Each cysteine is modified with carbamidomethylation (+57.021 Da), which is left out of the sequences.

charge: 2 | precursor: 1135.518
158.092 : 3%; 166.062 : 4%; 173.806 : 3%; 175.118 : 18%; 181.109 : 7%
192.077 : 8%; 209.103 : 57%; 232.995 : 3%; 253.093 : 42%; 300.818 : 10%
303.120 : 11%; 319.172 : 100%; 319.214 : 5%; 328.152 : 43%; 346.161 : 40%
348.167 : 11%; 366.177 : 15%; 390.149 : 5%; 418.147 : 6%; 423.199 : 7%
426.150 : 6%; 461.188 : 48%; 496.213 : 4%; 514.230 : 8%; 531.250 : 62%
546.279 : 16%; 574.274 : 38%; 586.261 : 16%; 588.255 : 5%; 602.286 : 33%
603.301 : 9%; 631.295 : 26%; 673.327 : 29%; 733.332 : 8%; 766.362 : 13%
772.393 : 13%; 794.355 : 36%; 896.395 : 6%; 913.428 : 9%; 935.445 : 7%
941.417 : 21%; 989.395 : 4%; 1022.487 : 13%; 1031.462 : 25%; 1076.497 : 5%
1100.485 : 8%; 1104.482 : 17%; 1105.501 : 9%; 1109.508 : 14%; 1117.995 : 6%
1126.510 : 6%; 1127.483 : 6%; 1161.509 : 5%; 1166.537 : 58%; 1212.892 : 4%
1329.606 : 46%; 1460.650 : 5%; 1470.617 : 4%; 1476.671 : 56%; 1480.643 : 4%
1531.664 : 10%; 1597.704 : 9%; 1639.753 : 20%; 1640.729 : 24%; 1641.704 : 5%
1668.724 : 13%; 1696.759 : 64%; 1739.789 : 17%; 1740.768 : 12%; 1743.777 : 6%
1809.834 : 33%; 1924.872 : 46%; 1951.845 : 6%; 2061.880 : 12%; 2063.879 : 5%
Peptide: AHHDLGYFYGSSYVAAPDGSR
Confidence: 0.99
Share of listed intensity explained: 84%
Bonds covered: 17 of 20
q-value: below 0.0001
Protein: Beta-ureidopropionase (Upb1, Q03248)
Protein's organism: Rattus norvegicus
Neutral mass: 2269.021 Da
Fragment ions: y(1)-NH3 at 158.092, y(1) at 175.118, a(2) at 181.109, b(2) at 209.103, internal HD at 253.093, y(3) at 319.172, b(3)-H2O at 328.152, b(3) at 346.161, internal HDL at 366.177, internal HHD at 390.149, internal HDLG at 423.199, b(4) at 461.188, y(5)-NH3 at 514.230, y(5) at 531.250, a(5) at 546.279, b(5) at 574.274, y(6) at 602.286, a(6) at 603.301, b(6) at 631.295, y(7) at 673.327, a(7) at 766.362, y(8) at 772.393, b(7) at 794.355, a(8) at 913.428, y(9) at 935.445, b(8) at 941.417, y(10) at 1022.487, y(19)++ at 1031.462, a(9) at 1076.497, b(9) at 1104.482, y(11) at 1109.508, prec-H2O++ at 1126.510, b(10) at 1161.509, y(12) at 1166.537, y(13) at 1329.606, y(14) at 1476.671, b(13)-H2O at 1480.643, b(14) at 1597.704, y(15) at 1639.753, b(15) at 1668.724, y(16) at 1696.759, b(16) at 1739.789, y(17) at 1809.834, y(18) at 1924.872, b(18) at 1951.845

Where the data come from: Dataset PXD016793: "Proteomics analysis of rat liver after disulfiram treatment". The origin of the sample is Rattus norvegicus. Conditions of this sample: strain: Sprague-Dawley; material: liver; treatment: none (standard diet alone); dose: 0 mg/kg body weight; medium: standard diet; time: 12 weeks. The peptides result from digestion with trypsin. Measured on Q Exactive (HCD).